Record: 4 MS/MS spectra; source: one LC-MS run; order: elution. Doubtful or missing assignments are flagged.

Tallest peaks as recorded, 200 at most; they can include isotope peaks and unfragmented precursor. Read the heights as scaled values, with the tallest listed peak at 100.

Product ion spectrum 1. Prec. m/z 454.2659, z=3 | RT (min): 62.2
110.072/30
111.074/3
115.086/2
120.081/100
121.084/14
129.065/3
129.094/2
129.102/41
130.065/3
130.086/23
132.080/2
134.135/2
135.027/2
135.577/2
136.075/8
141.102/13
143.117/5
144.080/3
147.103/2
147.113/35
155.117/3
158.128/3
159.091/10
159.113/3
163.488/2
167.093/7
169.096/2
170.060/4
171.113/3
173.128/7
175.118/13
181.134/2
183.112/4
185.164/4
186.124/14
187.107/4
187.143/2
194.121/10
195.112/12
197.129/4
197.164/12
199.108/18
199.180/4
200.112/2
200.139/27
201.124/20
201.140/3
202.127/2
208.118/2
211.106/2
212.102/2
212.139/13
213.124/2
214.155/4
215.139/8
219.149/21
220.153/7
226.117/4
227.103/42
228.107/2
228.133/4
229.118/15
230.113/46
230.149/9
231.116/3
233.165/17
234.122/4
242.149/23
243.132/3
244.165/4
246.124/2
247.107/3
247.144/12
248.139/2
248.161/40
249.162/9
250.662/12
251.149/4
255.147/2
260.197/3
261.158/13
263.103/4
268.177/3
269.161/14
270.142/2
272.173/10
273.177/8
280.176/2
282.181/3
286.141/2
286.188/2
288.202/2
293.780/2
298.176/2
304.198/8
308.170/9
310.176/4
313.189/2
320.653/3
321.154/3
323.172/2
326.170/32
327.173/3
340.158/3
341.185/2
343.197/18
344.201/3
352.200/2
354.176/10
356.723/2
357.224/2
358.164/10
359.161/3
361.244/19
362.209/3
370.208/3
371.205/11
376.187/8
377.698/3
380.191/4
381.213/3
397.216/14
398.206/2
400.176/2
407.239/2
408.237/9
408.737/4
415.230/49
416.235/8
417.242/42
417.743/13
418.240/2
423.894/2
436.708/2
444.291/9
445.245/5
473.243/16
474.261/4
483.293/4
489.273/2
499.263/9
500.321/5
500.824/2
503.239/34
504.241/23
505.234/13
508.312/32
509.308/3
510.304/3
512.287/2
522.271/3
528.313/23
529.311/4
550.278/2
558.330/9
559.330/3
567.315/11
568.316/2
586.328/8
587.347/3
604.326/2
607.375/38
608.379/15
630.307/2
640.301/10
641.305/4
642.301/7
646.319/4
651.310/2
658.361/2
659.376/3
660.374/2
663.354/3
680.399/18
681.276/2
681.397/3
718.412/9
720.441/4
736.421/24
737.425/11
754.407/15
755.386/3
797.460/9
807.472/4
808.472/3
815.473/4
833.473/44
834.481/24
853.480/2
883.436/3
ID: [Carbamidomethyl]-KTQIPEVFLTK (confidence 0.80); else K[Carbamidomethyl]TQIPEVFLTK (confidence 0.05)
Localization is not certain.
Observed mass: 1359.776 Da
Peak assignments for the leading candidate:
  120.081 imm F
  121.084 imm F M+1
  129.102 y1-H2O
  130.086 y1-NH3
  135.577 b2-NH3²⁺
  147.113 y1
  158.128 a1
  186.124 b1
  187.143 internal LT-CO
  197.129 internal LT-H2O
  199.108 internal PE-CO
  200.112 internal PE-CO M+1
  201.124 internal EV-CO
  202.127 internal EV-CO M+1
  208.118 b3²⁺
  211.106 internal EV-H2O
  212.102 internal TQ-H2O
  214.155 internal QI-CO
  215.139 internal LT
  219.149 internal VF-CO
  220.153 internal VF-CO M+1
  227.103 internal PE
  228.107 internal PE M+1
  229.118 internal EV
  230.113 internal TQ
  230.149 y2-H2O
  231.116 internal TQ M+1
  233.165 internal FL-CO
  242.149 internal QI
  247.144 internal VF
  248.161 y2
  249.162 y2 M+1
  261.158 internal FL
  269.161 b2-H2O
  270.142 b2-NH3
  304.198 y5²⁺
  313.189 b5²⁺
  326.170 internal PEV
  327.173 internal PEV M+1
  343.197 internal TQI
  344.201 internal TQI M+1
  361.244 y3
  362.209 internal FLT
  376.187 internal EVF
  397.216 b3-H2O
  398.206 b3-NH3
  408.237 y7-H2O²⁺
  408.737 y7-H2O²⁺ M+1
  415.230 b3
  416.235 b3 M+1
  417.242 y7²⁺
  417.743 y7²⁺ M+1
  473.243 internal PEVF
  489.273 internal EVFL
  500.321 a4
  508.312 y4
  510.304 b4-H2O
  528.313 b4
  607.375 y5
  608.379 y5 M+1
  718.412 y6-H2O
  736.421 y6
  737.425 y6 M+1
  754.407 b6
  815.473 y7-H2O
  833.473 y7
  834.481 y7 M+1
  853.480 b7

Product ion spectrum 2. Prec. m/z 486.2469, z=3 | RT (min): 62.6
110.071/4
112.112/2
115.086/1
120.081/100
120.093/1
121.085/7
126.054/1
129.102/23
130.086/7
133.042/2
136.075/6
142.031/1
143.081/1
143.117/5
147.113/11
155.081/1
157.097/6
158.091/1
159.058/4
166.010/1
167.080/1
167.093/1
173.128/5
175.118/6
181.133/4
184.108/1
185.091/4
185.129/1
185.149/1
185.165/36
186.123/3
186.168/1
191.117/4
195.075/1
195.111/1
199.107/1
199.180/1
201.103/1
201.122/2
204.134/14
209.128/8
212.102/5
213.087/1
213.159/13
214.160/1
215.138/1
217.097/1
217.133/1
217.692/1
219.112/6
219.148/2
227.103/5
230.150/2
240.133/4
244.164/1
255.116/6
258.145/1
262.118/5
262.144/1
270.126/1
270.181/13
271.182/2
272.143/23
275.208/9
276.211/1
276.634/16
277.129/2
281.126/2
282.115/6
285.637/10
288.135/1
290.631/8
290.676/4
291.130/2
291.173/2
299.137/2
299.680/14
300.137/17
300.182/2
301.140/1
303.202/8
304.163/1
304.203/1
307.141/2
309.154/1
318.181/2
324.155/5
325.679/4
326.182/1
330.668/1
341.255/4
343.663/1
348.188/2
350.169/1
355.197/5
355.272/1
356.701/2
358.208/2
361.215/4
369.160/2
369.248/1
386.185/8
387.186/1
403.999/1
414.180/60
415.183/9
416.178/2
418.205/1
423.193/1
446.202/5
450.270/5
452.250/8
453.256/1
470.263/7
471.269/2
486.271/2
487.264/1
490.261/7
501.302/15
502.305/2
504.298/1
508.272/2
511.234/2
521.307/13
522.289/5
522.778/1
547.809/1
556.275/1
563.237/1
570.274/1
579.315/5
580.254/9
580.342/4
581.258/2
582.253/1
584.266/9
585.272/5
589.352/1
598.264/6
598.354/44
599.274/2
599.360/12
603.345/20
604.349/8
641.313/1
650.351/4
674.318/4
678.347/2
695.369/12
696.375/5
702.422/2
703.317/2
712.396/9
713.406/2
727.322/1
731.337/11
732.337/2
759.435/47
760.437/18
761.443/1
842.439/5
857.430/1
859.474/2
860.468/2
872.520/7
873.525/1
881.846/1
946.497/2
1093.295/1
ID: [Delta:H(2)C(2)]-C[Carbamidomethyl]LNPSFNPPEKK (confidence 0.90)
Explained intensity: 52%; Bond coverage: 9 of 11; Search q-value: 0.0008; Observed mass: 1455.719 Da; Order not fixed by the main ion series: C1-L2, P9-E10
Peak assignments:
  120.081 imm F
  121.085 imm F M+1
  129.102 y1-H2O
  130.086 y1-NH3
  133.042 imm C(cam)
  147.113 y1
  157.097 internal PS-CO
  159.058 a1
  167.080 internal PS-H2O
  184.108 internal NP-CO
  185.091 internal PS
  195.111 internal PP
  199.107 internal PE-CO
  212.102 internal NP
  227.103 internal PE
  230.150 internal EK-CO
  240.133 internal EK-H2O
  258.145 internal EK
  262.118 internal FN
  272.143 a2
  275.208 y2
  276.211 y2 M+1
  281.126 internal NPS-H2O
  290.676 y5-H2O²⁺
  299.137 internal NPS
  299.680 y5²⁺
  300.137 b2
  300.182 y5²⁺ M+1
  301.140 b2 M+1
  309.154 internal NPP
  324.155 internal PPE
  348.188 y6-NH3²⁺
  355.197 internal PEK
  356.701 y6²⁺
  386.185 a3
  387.186 a3 M+1
  414.180 b3
  415.183 b3 M+1
  446.202 internal NPSF
  452.250 internal PPEK
  453.256 internal PPEK M+1
  501.302 y4
  502.305 y4 M+1
  511.234 b4
  570.274 a5
  580.254 b5-H2O
  580.342 y5-H2O
  581.258 b5-H2O M+1
  598.264 b5
  598.354 y5
  599.360 y5 M+1
  695.369 y6-NH3
  696.375 y6-NH3 M+1
  712.396 y6
  727.322 b6-H2O
  842.439 y7-NH3
  859.474 y7
  946.497 y8

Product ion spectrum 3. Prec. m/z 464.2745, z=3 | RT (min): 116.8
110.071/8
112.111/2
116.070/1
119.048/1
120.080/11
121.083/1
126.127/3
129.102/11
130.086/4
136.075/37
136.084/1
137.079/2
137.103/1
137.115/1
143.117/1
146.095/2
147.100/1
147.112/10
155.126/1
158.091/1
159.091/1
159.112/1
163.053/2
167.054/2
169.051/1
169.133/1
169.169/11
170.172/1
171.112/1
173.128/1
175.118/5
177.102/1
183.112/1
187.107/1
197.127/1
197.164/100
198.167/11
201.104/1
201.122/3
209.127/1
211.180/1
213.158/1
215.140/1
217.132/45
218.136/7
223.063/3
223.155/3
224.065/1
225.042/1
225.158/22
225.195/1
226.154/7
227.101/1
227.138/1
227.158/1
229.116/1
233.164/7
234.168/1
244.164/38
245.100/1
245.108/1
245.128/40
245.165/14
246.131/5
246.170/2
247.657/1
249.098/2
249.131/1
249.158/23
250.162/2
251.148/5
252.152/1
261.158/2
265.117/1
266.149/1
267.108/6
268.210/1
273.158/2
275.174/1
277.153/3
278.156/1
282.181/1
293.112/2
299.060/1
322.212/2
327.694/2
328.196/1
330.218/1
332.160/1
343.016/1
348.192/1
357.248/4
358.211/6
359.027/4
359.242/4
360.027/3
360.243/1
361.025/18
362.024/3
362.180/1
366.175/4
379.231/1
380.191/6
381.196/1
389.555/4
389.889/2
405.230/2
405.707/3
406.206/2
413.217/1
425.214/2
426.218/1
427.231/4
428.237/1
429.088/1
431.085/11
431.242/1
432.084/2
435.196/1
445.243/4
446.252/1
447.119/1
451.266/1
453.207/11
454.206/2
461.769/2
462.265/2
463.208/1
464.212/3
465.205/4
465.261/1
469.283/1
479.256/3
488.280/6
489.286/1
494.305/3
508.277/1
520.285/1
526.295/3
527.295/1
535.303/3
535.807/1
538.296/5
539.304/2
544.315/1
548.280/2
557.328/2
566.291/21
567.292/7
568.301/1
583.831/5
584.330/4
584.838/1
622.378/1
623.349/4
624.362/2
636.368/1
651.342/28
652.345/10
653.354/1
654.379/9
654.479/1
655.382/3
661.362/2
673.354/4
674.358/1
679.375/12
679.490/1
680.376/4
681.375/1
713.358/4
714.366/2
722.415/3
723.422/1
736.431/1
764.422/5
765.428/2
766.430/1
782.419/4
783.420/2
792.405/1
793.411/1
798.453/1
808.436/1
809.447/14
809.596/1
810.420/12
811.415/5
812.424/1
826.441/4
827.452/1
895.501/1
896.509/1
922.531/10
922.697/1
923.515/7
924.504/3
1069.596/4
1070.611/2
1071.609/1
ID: [Delta:H(2)C(2)]-VVPFISVEHIPK (confidence 0.80)
Observed mass: 1389.802 Da
Peak assignments:
  110.071 imm H
  120.080 imm F
  121.083 imm F M+1
  129.102 y1-H2O
  130.086 y1-NH3
  147.112 y1
  197.164 a2
  198.167 a2 M+1
  225.158 b2
  226.154 y2-H2O
  227.138 y2-NH3
  227.158 y2-H2O M+1
  244.164 y2
  247.657 y4²⁺
  322.212 b3
  348.192 internal FIS
  357.248 y3
  358.211 internal PFI
  362.180 internal EHI-H2O
  366.175 internal VEH
  380.191 internal EHI
  381.196 internal EHI M+1
  389.555 y10³⁺
  389.889 y10³⁺ M+1
  405.230 y7²⁺
  445.243 internal PFIS
  451.266 b4-H2O
  453.207 internal SVEH
  454.206 internal SVEH M+1
  461.769 y8²⁺
  469.283 b4
  479.256 internal VEHI
  494.305 y4
  526.295 y9-H2O²⁺
  535.303 y9²⁺
  535.807 y9²⁺ M+1
  583.831 y10²⁺
  584.330 y10²⁺ M+1
  623.349 y5
  624.362 y11-H2O²⁺
  673.354 internal PFISVE
  674.358 internal PFISVE M+1
  722.415 y6
  723.422 y6 M+1
  809.447 y7
  922.531 y8
  1069.596 y9

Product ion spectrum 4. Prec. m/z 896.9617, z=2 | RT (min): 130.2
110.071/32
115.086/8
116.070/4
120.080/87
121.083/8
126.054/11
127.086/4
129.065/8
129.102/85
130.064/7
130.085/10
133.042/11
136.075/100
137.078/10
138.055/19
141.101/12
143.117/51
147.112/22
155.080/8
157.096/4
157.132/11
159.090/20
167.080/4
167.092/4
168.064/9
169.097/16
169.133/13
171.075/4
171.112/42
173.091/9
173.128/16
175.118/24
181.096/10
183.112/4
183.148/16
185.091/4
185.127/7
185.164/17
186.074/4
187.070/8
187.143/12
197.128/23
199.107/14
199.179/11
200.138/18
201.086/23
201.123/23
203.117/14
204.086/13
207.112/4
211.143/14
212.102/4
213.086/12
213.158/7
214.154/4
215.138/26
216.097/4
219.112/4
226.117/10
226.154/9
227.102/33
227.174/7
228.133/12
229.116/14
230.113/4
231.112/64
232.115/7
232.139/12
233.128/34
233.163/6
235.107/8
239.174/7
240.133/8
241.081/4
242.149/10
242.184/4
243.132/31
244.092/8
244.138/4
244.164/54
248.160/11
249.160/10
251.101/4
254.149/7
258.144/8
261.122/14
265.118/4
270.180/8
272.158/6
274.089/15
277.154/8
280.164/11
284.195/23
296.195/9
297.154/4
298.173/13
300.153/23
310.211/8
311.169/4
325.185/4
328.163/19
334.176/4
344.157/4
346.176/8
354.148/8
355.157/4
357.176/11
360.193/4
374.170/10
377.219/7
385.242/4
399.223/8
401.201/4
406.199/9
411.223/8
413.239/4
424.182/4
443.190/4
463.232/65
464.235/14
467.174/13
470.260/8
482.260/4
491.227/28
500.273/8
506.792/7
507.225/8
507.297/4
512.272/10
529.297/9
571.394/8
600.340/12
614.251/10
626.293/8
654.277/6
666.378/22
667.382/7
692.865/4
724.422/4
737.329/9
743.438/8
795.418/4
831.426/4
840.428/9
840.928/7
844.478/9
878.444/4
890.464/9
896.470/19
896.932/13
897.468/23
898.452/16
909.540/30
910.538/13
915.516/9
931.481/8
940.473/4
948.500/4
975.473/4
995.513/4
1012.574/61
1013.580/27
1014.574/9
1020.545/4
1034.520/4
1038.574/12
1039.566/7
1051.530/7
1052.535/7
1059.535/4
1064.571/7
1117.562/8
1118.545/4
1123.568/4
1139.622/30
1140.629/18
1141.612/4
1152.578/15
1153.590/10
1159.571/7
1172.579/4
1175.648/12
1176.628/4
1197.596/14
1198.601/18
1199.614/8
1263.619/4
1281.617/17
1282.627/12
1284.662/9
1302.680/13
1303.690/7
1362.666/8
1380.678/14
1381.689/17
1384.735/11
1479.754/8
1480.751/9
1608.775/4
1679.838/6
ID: [Delta:H(2)C(2)]-FGPYYTEPVIAGLDPK (confidence 0.90)
Explained intensity: 33%; Bond coverage: 10 of 15; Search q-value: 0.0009; Observed mass: 1791.909 Da; Order not fixed by the main ion series: F1-G2, P8-I10, G12-D14
Peak assignments:
  120.080 imm F
  121.083 imm F M+1
  129.102 y1-H2O
  130.085 y1-NH3
  136.075 imm Y
  137.078 imm Y M+1
  147.112 y1
  203.117 a2
  226.154 y2-H2O
  231.112 b2
  232.115 b2 M+1
  242.149 internal IAG
  244.164 y2
  284.195 internal VIA
  310.211 internal PVI
  328.163 b3
  357.176 internal AGLD
  424.182 internal PYY
  463.232 a4
  464.235 a4 M+1
  491.227 b4
  512.272 y5-NH3
  529.297 y5
  600.340 y6
  626.293 a5
  654.277 b5
  737.329 b6-H2O
  909.540 y9
  910.538 y9 M+1
  1038.574 y10
  1139.622 y11
  1140.629 y11 M+1
  1284.662 y12-H2O
  1302.680 y12
  1303.690 y12 M+1

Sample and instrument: The sample comes from Homo sapiens. Conditioned medium filtered and concentrated (10 kDa), ethanol-precipitated, trypsin in-solution digest, SPE desalting; 1 µg peptide on nano-RSLC C18 50 cm, 180 min gradient, Q Exactive Plus, DDA top15 HCD. Recorded for this sample: strain: LN308 glioblastoma cell line; material: conditioned medium (secretome); medium: serum-free DMEM; extract: ethanol-precipitated proteins, tryptic digest. Cleavage enzyme: trypsin. Method used for fragmentation: HCD.